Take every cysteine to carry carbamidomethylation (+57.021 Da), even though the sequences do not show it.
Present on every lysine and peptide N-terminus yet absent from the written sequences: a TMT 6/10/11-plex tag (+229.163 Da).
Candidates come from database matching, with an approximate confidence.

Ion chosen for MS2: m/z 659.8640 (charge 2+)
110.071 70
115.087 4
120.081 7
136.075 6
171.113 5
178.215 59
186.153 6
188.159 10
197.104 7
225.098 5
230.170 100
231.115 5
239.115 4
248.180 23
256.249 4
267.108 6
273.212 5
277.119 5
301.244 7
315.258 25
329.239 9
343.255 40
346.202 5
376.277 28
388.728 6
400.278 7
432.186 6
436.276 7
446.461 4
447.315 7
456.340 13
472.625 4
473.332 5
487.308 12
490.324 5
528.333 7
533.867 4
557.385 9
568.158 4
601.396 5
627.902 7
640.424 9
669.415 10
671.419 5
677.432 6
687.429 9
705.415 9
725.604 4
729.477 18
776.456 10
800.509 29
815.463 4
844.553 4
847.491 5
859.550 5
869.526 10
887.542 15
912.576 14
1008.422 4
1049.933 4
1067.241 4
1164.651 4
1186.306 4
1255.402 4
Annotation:
432.186	y3
343.255	b1
456.340	b2
557.385	b3
729.477	b5
800.509	b6
887.542	b7
277.119	y2-H2O
640.424	b4-H2O
869.526	b7-H2O
315.258	a1
859.550	a7
110.071	immonium H
120.081	immonium F
230.170	whole tag
What it could be:
- ILTTAASHEF (99%)
Theoretical neutral mass: 1317.7132 Da; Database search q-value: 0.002; Precursor neutral mass: 1317.713 Da; Specificity: one end was not made by the enzyme; Order taken from the database: T4-A5, H8-F10

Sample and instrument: Sample source (organism): Mus musculus. Experimental condition: run type: fraction series; material: soleus muscle. Enzyme: trypsin. Recorded with HCD fragmentation (instrument: LTQ Orbitrap Elite).